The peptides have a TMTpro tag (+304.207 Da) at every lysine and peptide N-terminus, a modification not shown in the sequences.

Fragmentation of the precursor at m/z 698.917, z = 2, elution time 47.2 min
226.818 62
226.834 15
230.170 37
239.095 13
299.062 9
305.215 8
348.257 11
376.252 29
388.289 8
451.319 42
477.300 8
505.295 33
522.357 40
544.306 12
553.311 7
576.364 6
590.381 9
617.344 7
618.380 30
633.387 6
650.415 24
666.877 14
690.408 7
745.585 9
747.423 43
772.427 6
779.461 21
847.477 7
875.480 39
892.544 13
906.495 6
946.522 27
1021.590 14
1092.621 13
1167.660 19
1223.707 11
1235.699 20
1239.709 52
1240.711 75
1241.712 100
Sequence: AELEQAK
Confidence: 99%
Other candidates: none found
Modifications: only the fixed ones | Formula: C49[13C]14H107N11[15N]4O19 | Explained intensity: 44% | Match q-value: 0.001 | Measured neutral mass: 1395.819 Da | Residues whose order the peaks leave open: none
Peaks accounted for: 305.22 (intact tag), 348.26 (a1), 376.25 (b1), 451.32 (y1), 477.30 (a2), 505.30 (b2), 522.36 (y2), 590.38 (a3), 618.38 (b3), 633.39 (y3-NH3), 650.42 (y3), 690.41 (precursor-NH3++), 747.42 (b4), 779.46 (y4), 875.48 (b5), 892.54 (y5), 946.52 (b6), 1021.59 (y6)

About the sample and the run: The digesting enzyme was trypsin. The instrument in this experiment was Orbitrap Fusion Lumos.